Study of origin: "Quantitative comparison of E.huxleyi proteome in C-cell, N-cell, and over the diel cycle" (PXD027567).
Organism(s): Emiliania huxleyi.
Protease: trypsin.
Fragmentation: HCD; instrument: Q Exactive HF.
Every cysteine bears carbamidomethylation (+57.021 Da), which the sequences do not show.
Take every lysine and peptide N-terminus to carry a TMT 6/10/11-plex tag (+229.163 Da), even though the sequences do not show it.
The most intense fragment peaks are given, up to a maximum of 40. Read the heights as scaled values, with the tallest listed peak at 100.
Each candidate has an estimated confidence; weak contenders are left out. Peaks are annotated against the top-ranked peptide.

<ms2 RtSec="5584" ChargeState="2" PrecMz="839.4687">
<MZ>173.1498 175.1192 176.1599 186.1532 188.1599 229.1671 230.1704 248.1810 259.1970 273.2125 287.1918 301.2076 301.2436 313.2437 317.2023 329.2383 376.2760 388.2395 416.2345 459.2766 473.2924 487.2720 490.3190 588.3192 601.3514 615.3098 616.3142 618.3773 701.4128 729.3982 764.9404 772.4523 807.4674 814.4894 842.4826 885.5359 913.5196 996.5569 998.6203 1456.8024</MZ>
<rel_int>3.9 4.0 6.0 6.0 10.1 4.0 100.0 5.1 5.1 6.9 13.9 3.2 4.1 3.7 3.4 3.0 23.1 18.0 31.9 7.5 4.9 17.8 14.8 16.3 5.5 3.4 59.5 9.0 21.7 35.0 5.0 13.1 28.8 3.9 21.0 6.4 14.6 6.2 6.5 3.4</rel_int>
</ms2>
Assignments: y1 376.2760, y2 490.3190, y3 618.3773, b1 287.1918, b2 416.2345, b3 487.2720, b4 616.3142, b5 729.3982, b6 842.4826, b7 913.5196, y2-NH3 473.2924, y3-NH3 601.3514, y4-CH4SO 701.4128, y5-CH4SO 772.4523, y6-CH4SO 885.5359, y7-CH4SO 998.6203, b8-CH4SO 996.5569, a1 259.1970, a2 388.2395, a3 459.2766, a4 588.3192, a6 814.4894, prec-CH4SO^2 807.4674, intact tag 230.1704
Call: GEAELLAM(ox)QNK
Probability correct: 99%
Other candidates: none
Modifications: oxidation on M8 | Calculated monoisotopic mass: 1676.9173 Da | Mass error: +3.3 ppm | Bond coverage: 10 of 10 | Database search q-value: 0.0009 | Order taken from the database: none